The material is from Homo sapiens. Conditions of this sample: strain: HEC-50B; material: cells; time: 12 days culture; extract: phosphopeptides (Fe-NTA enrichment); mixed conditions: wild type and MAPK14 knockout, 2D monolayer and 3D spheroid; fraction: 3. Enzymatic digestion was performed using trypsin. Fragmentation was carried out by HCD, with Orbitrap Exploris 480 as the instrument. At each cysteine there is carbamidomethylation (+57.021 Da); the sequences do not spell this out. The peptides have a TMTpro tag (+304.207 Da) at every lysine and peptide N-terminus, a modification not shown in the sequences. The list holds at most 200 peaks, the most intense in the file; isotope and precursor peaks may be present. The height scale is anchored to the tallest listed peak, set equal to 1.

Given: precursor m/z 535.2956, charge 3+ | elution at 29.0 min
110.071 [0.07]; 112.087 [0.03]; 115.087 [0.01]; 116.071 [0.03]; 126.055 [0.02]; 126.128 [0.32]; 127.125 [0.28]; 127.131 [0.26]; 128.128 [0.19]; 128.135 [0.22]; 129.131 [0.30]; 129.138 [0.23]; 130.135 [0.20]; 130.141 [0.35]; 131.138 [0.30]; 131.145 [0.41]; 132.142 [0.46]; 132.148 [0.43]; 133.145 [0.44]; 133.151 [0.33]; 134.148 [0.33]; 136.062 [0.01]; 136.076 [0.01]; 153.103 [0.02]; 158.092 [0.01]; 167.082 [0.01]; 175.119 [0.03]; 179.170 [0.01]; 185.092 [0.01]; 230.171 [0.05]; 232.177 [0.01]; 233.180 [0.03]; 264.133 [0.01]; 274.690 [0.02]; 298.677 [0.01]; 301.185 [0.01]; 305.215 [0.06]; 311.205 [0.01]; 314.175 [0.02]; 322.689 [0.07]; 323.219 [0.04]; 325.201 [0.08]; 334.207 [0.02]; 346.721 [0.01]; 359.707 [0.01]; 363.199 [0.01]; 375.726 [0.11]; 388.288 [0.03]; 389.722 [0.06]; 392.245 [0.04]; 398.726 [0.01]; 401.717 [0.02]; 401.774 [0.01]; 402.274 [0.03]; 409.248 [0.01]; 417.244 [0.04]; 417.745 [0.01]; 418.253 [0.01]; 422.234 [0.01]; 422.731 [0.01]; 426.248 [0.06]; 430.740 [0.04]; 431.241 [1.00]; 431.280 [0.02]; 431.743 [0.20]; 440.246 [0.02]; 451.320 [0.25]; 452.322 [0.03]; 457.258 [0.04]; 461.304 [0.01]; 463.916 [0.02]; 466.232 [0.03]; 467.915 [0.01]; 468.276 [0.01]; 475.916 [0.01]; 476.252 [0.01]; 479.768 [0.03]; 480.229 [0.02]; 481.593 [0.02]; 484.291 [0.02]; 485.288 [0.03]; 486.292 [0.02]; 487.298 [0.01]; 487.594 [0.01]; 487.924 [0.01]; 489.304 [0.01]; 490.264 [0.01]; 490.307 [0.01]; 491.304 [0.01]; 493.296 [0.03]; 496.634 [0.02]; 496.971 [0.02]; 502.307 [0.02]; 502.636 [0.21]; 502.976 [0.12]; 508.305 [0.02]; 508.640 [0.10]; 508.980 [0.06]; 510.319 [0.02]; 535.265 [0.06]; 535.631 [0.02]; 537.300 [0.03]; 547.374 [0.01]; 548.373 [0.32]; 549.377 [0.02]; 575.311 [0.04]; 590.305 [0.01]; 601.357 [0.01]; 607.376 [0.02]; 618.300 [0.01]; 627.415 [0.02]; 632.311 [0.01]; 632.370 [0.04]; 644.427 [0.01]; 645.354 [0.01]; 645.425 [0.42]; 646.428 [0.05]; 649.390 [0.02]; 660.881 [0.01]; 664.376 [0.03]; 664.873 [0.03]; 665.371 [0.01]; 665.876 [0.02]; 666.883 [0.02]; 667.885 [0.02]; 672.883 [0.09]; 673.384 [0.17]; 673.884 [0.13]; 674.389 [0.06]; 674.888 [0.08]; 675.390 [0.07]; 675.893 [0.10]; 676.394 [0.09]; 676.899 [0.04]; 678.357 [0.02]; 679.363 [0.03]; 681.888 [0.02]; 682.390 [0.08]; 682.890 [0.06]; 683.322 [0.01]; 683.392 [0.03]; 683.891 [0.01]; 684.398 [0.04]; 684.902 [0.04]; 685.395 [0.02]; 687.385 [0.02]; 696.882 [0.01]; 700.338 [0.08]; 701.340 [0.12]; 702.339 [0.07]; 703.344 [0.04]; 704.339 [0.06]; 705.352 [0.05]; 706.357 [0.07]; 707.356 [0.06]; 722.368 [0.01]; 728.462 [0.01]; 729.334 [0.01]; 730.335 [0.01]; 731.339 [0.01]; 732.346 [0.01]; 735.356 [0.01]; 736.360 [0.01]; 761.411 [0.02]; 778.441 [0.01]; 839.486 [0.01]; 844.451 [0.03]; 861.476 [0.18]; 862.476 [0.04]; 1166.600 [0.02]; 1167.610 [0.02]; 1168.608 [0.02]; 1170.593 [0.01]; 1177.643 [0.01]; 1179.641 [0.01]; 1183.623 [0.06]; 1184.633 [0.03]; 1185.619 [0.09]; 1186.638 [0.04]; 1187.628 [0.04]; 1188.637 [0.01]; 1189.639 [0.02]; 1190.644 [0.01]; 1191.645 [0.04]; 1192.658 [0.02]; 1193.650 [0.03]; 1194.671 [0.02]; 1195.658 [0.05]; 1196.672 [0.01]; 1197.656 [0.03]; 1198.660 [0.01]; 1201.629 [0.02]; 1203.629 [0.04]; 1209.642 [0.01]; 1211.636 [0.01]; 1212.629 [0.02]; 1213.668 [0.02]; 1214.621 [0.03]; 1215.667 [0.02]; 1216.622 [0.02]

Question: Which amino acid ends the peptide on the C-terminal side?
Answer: The residue is lysine (K).

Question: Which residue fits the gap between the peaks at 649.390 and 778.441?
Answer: Delta = 129.051; match: glutamate (E) (residue mass 129.043).

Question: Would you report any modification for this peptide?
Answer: Yes. What should be reported: phosphorylation on T5.

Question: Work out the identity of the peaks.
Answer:
  451.320 y1
  548.373 y2
  274.690 y2++
  645.425 y3
  323.219 y3++
  1212.629 y7
  392.245 b1
  493.296 b2
  649.390 b3
  325.201 b3++
  778.441 b4
  389.722 b4++
  480.229 b5++
  627.415 y3-H2O
  728.462 y4-H3PO4
  632.370 b3-NH3
  761.411 b4-NH3
  861.476 b5-H3PO4
  431.241 b5-H3PO4++
  479.768 b6-H3PO4++
  502.636 precursor-H3PO4+++
  112.087 Imm-R-NH3
  305.215 whole tag
  126.128 tag reporter
  127.125 tag reporter
  127.131 tag reporter
  128.128 tag reporter
  128.135 tag reporter
  129.131 tag reporter
  129.138 tag reporter
  130.135 tag reporter
  130.141 tag reporter
  131.138 tag reporter
  131.145 tag reporter
  132.142 tag reporter
  132.148 tag reporter
  133.145 tag reporter
  133.151 tag reporter
  134.148 tag reporter
  431.743 b5-H3PO4++ isotope
  452.322 y1 isotope
  549.377 y2 isotope
  646.428 y3 isotope
  862.476 b5-H3PO4 isotope

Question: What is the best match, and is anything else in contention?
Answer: STRET[Phospho]PPK - 0.99